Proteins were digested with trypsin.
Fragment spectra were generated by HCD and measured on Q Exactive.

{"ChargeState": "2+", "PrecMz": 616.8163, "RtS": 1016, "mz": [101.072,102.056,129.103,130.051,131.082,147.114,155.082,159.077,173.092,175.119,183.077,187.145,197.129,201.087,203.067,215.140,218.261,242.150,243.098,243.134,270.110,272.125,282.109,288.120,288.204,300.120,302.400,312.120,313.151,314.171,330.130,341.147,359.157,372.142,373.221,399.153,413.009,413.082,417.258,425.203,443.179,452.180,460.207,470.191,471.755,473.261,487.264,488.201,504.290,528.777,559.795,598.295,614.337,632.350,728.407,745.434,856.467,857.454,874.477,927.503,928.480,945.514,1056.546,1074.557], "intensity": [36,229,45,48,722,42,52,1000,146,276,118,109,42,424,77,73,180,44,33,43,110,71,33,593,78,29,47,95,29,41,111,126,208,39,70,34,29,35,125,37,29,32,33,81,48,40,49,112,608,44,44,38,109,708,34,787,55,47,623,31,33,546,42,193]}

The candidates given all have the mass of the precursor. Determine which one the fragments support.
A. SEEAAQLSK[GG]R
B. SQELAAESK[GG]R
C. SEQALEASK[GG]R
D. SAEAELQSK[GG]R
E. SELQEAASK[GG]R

SAEAELQSK[GG]R, labeled D. How many b and y ions match? 6 for A, 3 for B, 3 for C, 14 for D and 3 for E.

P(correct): 99%
What each peak is:
175.12: y1
417.26: y2
504.29: y3
632.35: y4
745.43: y5
373.22: y5++
874.48: y6
945.51: y7
473.26: y7++
1074.56: y8
159.08: b2
288.12: b3
359.16: b4
488.20: b5
487.26: y3-NH3
614.34: y4-H2O
728.41: y5-NH3
856.47: y6-H2O
857.45: y6-NH3
927.50: y7-H2O
928.48: y7-NH3
1056.55: y8-H2O
528.78: y8-H2O++
270.11: b3-H2O
341.15: b4-H2O
470.19: b5-H2O
131.08: a2
460.21: a5
173.09: AE-CO internal
183.08: AE-H2O internal
201.09: AE internal
215.14: EL-CO internal
242.15: LQ internal
243.13: EL internal
272.13: AEA internal
312.12: EAE-H2O internal
314.17: AEL internal
330.13: EAE internal
101.07: imm. Q
102.06: imm. E